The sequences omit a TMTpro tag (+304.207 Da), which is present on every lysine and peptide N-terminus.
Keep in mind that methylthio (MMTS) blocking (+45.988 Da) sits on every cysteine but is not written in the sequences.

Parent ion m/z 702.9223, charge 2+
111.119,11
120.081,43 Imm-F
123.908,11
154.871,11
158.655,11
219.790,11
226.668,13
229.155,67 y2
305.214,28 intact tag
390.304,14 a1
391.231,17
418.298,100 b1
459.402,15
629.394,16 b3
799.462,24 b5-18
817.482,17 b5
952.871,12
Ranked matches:
1. IPNTSLFVPL, 0.70
2. other, 0.30

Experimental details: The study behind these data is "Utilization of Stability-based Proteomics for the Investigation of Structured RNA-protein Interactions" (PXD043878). The material is from Homo sapiens. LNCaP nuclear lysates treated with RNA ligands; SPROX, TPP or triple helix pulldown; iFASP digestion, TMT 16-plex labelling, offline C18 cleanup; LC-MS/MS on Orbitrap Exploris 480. Conditions of this sample: strain: LNCaP; material: nuclear lysate. Protein cleavage by trypsin. Acquired on Orbitrap Exploris 480 with HCD.